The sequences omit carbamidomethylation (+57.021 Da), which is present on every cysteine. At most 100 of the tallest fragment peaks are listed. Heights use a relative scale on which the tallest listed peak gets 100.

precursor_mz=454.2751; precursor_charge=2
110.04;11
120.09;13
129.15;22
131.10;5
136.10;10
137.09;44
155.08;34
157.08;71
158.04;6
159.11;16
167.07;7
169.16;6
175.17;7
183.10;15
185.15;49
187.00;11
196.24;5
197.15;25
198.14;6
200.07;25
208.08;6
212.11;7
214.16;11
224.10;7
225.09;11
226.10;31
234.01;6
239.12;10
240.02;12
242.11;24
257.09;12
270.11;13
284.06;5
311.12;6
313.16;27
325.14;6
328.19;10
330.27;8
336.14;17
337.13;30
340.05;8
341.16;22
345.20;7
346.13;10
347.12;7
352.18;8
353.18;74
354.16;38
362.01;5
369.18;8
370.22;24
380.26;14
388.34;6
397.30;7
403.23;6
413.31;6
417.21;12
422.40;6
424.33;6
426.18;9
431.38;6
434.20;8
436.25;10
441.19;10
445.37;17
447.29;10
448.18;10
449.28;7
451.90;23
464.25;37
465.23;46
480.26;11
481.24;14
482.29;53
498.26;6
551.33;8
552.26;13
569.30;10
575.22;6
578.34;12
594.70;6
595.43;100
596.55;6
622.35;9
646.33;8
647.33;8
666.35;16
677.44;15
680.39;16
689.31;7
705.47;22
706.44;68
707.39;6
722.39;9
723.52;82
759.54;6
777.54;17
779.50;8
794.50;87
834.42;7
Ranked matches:
* LAQIQQAK(+8) 99%
Molecular formula: C33[13C]6H70N10[15N]2O12 | Theoretical neutral mass: 906.5378 Da | Mass error: -2.4 ppm | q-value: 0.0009 | Neutral mass: 906.536 Da | Residues the ladder does not order: none
Labelled peaks: 595.43 -> y5, 794.50 -> y7, 723.52 -> y6, 157.08 -> a2, 482.29 -> y4, 185.15 -> b2, 137.09 -> y1-H2O, 155.08 -> y1, 226.10 -> y2, 313.16 -> b3, 445.37 -> precursor-H2O++, 578.34 -> y5-NH3, 426.18 -> b4, 167.07 -> b2-H2O, 596.55 -> y5 M+1, 208.08 -> y2-H2O

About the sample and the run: The sample material stems from Homo sapiens. Experimental condition: strain: HEK293 Flp-In T-REx; material: whole cell lysate; medium: SILAC DMEM high glucose with 10% dialyzed FBS; time: 72 h after siRNA transfection; silac mix: TRABD siRNA versus non-targeting siRNA. The proteins had been digested by trypsin. For these measurements the instrument was Orbitrap Ascend and fragmentation was done by HCD. MS2 resolution: low (0.5 m/z tolerance).